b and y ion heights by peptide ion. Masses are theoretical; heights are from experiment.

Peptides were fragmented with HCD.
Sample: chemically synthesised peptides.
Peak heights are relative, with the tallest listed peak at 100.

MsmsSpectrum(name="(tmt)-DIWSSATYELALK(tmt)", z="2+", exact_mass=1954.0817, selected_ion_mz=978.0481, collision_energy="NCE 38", mass=np.array([345.197, 376.276, 458.281, 489.360, 560.397, 644.361, 673.481, 731.393, 802.524, 818.425, 889.462, 965.587, 990.509, 1066.635, 1137.672, 1224.704, 1282.615, 1311.736, 1395.699, 1466.736, 1497.815, 1579.821]), y=np.array([100, 84, 63, 41, 37, 39, 26, 23, 11, 18, 14, 15, 15, 11, 8, 9, 18, 14, 6, 8, 6, 7]), ann=["b1+", "y1+", "b2+", "y2+", "y3+", "b3+", "y4+", "b4+", "y5+", "b5+", "b6+", "y6+", "b7+", "y7+", "y8+", "y9+", "b9+", "y10+", "b10+", "b11+", "y11+", "b12+"])

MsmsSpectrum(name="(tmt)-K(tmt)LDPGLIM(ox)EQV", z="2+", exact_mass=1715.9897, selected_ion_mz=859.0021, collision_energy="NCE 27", mass=np.array([246.145, 375.187, 485.310, 522.223, 541.852, 587.428, 598.394, 635.307, 671.912, 700.512, 736.433, 800.463, 815.539, 902.465, 969.613, 1082.697, 1195.781, 1342.817, 1471.859]), y=np.array([10, 4, 4, 11, 18, 8, 30, 4, 25, 6, 37, 42, 100, 31, 3, 11, 15, 4, 3]), ann=["y2+", "y3+", "b5++", "y4+", "b6++", "b1+", "b7++", "y5+", "b8++", "b2+", "b9++", "b10++", "b3+", "y8+", "b5+", "b6+", "b7+", "b8+", "b9+"])

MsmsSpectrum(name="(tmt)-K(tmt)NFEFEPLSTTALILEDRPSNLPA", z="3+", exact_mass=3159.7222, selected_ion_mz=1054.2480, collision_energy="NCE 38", mass=np.array([187.108, 294.218, 351.239, 424.773, 489.295, 562.829, 587.428, 598.320, 627.350, 675.877, 701.471, 732.419, 754.421, 755.417, 775.935, 826.458, 848.539, 869.448, 876.982, 912.501, 977.582, 998.490, 1111.574, 1124.651, 1224.658, 1253.693, 1337.742, 1408.779, 1509.827, 1697.907]), y=np.array([30, 3, 3, 9, 58, 35, 9, 3, 100, 65, 6, 32, 30, 8, 18, 4, 5, 19, 4, 11, 18, 15, 29, 14, 24, 35, 16, 14, 5, 5]), ann=["y2+", "b1++", "b2++", "b3++", "b4++", "b5++", "b1+", "y6+", "b6++", "b7++", "b2+", "b8++", "y7+", "y14++", "b9++", "b10++", "b3+", "y8+", "b11++", "b12++", "b4+", "y9+", "y10+", "b5+", "y11+", "b6+", "y12+", "y13+", "y14+", "y16+"])

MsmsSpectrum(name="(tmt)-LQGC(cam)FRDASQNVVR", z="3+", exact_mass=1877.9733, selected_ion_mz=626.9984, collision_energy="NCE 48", mass=np.array([175.119, 274.187, 343.254, 373.256, 471.313, 487.299, 528.334, 553.784, 589.303, 615.357, 632.819, 688.365, 696.848, 702.389, 753.870, 773.426, 835.433, 888.453]), y=np.array([100, 13, 44, 8, 33, 7, 26, 8, 4, 4, 8, 14, 4, 8, 3, 17, 4, 7]), ann=["y1+", "y2+", "b1+", "y3+", "b2+", "y4+", "b3+", "b7++", "b8++", "y5+", "b9++", "b4+", "b10++", "y6+", "b11++", "y7+", "b5+", "y8+"])

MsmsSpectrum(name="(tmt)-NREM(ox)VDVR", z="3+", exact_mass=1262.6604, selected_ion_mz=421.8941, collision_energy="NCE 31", mass=np.array([175.119, 250.661, 274.187, 315.182, 344.213, 388.700, 389.214, 488.283, 495.747, 545.282]), y=np.array([18, 3, 100, 3, 1, 1, 7, 3, 50, 2]), ann=["y1+", "b2++", "y2+", "b3++", "b1+", "b4++", "y3+", "y4+", "b6++", "b7++"])

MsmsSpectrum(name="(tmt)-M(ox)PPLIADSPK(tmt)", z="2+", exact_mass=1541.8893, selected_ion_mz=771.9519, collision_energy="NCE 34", mass=np.array([376.276, 377.206, 473.328, 474.258, 535.326, 560.361, 583.853, 675.387, 684.395, 746.425, 797.479, 859.509, 972.593, 983.543, 1069.646, 1070.575, 1166.698]), y=np.array([16, 53, 29, 2, 7, 69, 100, 10, 8, 25, 4, 12, 5, 11, 15, 2, 76]), ann=["y1+", "b1+", "y2+", "b2+", "y8++", "y3+", "y9++", "y4+", "b4+", "y5+", "b5+", "y6+", "y7+", "b7+", "y8+", "b8+", "y9+"])

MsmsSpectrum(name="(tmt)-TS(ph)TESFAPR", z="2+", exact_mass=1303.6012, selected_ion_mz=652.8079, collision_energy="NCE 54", mass=np.array([175.119, 272.172, 331.218, 343.209, 490.277, 498.216, 577.309]), y=np.array([100, 50, 31, 16, 9, 6, 16]), ann=["y1+", "y2+", "b1+", "y3+", "y4+", "b2+", "y5+"])

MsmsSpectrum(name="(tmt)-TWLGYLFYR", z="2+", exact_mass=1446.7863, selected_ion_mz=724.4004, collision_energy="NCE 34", mass=np.array([175.119, 331.218, 338.182, 517.297, 630.381, 687.403, 818.420, 850.466, 931.504, 963.550, 1110.619, 1117.583, 1273.682]), y=np.array([97, 69, 12, 34, 42, 39, 55, 84, 35, 100, 47, 63, 22]), ann=["y1+", "b1+", "y2+", "b2+", "b3+", "b4+", "y6+", "b5+", "y7+", "b6+", "b7+", "y8+", "b8+"])

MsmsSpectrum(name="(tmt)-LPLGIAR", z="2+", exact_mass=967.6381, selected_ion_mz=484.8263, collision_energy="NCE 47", mass=np.array([175.119, 246.156, 343.254, 359.240, 416.262, 440.307, 529.346, 553.391, 610.413, 626.398, 723.497]), y=np.array([91, 12, 100, 5, 17, 9, 10, 14, 56, 53, 4]), ann=["y1+", "y2+", "b1+", "y3+", "y4+", "b2+", "y5+", "b3+", "b4+", "y6+", "b5+"])

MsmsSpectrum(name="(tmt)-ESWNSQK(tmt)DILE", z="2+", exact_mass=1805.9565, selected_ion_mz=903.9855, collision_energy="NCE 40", mass=np.array([148.060, 261.145, 359.213, 446.245, 632.324, 659.861, 717.375, 746.367, 773.917, 830.459, 833.399, 846.513, 961.458, 974.572, 1061.604, 1175.647, 1361.726, 1448.758]), y=np.array([1, 3, 46, 33, 12, 8, 100, 21, 10, 2, 10, 7, 10, 2, 5, 3, 2, 2]), ann=["y1+", "y2+", "b1+", "b2+", "b3+", "b7++", "b8++", "b4+", "b9++", "b10++", "b5+", "y5+", "b6+", "y6+", "y7+", "y8+", "y9+", "y10+"])

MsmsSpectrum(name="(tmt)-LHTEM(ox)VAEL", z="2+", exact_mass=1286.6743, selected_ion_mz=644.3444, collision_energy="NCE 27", mass=np.array([132.102, 261.145, 332.182, 343.254, 355.705, 429.223, 431.250, 478.757, 480.313, 514.276, 578.285, 578.797, 581.361, 710.403, 857.439, 956.507, 1027.544]), y=np.array([1, 5, 4, 2, 8, 78, 2, 100, 5, 92, 2, 94, 4, 9, 7, 6, 7]), ann=["y1+", "y2+", "y3+", "b1+", "b4++", "b5++", "y4+", "b6++", "b2+", "b7++", "y5+", "b8++", "b3+", "b4+", "b5+", "b6+", "b7+"])